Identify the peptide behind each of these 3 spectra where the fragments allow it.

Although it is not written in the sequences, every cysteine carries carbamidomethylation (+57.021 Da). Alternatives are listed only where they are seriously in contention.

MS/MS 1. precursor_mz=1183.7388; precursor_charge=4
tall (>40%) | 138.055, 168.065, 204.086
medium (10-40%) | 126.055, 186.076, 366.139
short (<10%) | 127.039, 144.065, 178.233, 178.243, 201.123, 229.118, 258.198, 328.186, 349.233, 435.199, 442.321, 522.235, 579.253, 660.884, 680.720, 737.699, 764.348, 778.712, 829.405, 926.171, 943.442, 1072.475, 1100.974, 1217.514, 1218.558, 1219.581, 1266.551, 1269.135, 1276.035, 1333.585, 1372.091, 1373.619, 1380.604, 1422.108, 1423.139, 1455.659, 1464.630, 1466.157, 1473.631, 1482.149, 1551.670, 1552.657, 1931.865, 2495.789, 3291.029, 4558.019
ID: DIVSSDFLSNMSMDFQNHLGSCQK with an N-glycan of about 1972 Da, composition not settled
How sure: 0.90
Peak assignments:
HexNAc fragment oxonium	138.055
HexNAc fragment oxonium	144.065
HexNAc-2H2O oxonium	168.065
HexNAc-H2O oxonium	186.076
a2	201.123
HexNAc oxonium	204.086
b2	229.118
b3	328.186
HexHexNAc oxonium	366.139
y3	435.199
y4	522.235
y5	579.253
b7	764.348
y7	829.405
y8	943.442
y18++	1072.475
y10	1218.558
y22++	1266.551
y11	1333.585
Y0++	1380.604
y12	1464.630
Y1++	1482.149
y13	1551.670

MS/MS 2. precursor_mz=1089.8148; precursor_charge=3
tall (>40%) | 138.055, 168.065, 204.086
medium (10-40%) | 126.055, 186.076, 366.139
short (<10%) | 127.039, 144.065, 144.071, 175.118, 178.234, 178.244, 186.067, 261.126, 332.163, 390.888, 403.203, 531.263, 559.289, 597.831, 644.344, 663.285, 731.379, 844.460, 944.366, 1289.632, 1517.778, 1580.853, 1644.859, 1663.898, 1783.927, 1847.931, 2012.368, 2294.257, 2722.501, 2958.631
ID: not identified

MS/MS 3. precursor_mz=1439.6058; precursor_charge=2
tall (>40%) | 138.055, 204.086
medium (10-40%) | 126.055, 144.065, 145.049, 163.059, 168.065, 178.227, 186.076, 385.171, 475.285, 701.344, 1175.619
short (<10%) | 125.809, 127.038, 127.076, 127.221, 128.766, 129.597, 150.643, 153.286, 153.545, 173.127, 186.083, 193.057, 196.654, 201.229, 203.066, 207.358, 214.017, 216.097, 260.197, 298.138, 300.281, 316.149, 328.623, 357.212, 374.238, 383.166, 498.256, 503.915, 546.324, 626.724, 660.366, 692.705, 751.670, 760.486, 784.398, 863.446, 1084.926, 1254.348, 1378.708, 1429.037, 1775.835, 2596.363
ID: DSLSIN[Glycan:HexNAc2Hex8]ATNIK
How sure: 0.90
Molecular formula: C113H192N16O69 | Intensity explained: 66%
Peak assignments:
HexNAc fragment oxonium	138.055
HexNAc fragment oxonium	144.065
HexNAc-2H2O oxonium	168.065
HexNAc-H2O oxonium	186.076
b2	203.066
HexNAc oxonium	204.086
internal TN	216.097
y2	260.197
b3-H2O	298.138
b3	316.149
y3-NH3	357.212
y3	374.238
b4-H2O	385.171
y4	475.285
b5-H2O	498.256
y5	546.324
y6	660.366
b7	701.344
Y0	1175.619
Y1	1378.708

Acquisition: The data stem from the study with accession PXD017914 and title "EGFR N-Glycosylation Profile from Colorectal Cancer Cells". Sample: Homo sapiens. Peptides were generated by digestion with trypsin. The fragmentation method was HCD, and the measurements were made on Orbitrap Fusion.